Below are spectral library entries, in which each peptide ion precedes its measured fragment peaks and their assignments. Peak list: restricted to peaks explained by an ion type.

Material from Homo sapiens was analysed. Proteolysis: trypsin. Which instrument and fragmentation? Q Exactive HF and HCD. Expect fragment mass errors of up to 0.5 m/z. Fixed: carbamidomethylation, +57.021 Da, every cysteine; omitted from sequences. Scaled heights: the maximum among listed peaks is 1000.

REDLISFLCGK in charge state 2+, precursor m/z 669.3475
129.15,841 a1
147.12,637 y1
204.20,822 y2
314.22,278 b5^2
356.21,396 y6^2
364.23,963 y3
401.22,713 b3
477.30,302 y4
514.15,373 b4
714.37,737 b6
861.48,1000 b7
974.49,429 b8
Certainty: 0.99

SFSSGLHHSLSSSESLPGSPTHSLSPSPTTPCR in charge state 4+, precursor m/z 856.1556
175.10,164 y1
207.15,1000 a2
235.07,274 b2
366.29,139 y6^2
415.14,205 y3-NH3
432.21,277 y3
527.30,220 b10^2
561.58,205 y16^3
614.39,152 b12^2
670.46,240 y12^2
731.34,456 y6
732.32,264 y6+i
766.29,258 b15^2
769.50,193 y14^2
818.47,153 y7
881.01,201 y17-H2O^2
889.90,665 y17^2
915.36,666 y8
916.36,363 y8+i
1002.41,551 y9
1003.45,331 y9+i
1053.40,172 b10
1115.61,342 y10
1116.68,190 y10+i
1202.60,523 y11
1203.56,224 y11+i
1339.62,183 y12
1340.76,172 y12+i
Certainty: 0.99